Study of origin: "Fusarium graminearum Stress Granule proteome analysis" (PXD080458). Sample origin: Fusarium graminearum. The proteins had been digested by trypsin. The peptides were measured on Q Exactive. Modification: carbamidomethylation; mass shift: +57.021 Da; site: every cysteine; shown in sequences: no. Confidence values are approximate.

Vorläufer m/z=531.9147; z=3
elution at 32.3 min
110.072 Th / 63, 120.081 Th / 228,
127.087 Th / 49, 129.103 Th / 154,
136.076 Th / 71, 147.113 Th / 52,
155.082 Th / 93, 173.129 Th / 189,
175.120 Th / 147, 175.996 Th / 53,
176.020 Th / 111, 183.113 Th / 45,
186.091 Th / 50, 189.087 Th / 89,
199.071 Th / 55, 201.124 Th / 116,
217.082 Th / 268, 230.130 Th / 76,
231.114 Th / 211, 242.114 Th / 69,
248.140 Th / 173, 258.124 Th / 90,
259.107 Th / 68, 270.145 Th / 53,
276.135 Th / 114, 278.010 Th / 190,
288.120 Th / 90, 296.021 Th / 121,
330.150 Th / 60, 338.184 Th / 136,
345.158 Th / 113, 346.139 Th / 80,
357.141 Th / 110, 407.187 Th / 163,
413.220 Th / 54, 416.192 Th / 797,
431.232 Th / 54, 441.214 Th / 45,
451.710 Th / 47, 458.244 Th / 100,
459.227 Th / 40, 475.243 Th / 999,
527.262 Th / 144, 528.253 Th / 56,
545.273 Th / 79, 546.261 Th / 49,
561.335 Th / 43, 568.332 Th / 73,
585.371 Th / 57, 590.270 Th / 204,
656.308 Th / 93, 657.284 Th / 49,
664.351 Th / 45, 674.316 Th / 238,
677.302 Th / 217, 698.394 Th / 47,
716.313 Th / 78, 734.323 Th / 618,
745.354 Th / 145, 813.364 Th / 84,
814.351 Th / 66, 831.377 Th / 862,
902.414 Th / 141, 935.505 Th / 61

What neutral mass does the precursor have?
1592.722 Da. Working: subtract the proton mass 1.00728 from the m/z, then multiply by 3.

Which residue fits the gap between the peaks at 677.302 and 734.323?
The match is glycine (G): gap 57.021, residue mass 57.021.

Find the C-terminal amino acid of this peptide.
That is arginine (R).

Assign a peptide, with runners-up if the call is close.
QFSLSEAPGSN(+0.98)HYR
Reliability: 0.99

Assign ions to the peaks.
110.072 = imm(H) | 120.081 = imm(F) | 127.087 = internal-PG-CO | 136.076 = imm(Y) | 155.082 = internal-PG | 173.129 = internal-SL-CO | 175.120 = y1 | 183.113 = internal-SL-H2O | 189.087 = internal-SE-CO | 199.071 = internal-SE-H2O | 201.124 = internal-SL | 217.082 = internal-SE | 242.114 = internal-PGS | 248.140 = a2 | 258.124 = b2-H2O | 259.107 = b2-NH3 | 276.135 = b2 | 288.120 = internal-SEA | 330.150 = y5-H2O 2+ | 338.184 = y2 | 345.158 = b3-H2O | 346.139 = b3-NH3 | 357.141 = internal-PGSN(+0.98) | 407.187 = y7-H2O 2+ | 416.192 = y7 2+ | 451.710 = y8 2+ | 458.244 = b4-H2O | 459.227 = b4-NH3 | 475.243 = y3 | 545.273 = b5-H2O | 546.261 = b5-NH3 | 590.270 = y4 | 674.316 = b6-H2O | 677.302 = y5 | 716.313 = y6-H2O | 734.323 = y6 | 745.354 = b7-H2O | 813.364 = y7-H2O | 814.351 = y7-NH3 | 831.377 = y7 | 902.414 = y8

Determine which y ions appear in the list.
y1, y2, y3, y4, y5, y6, y7 and y8.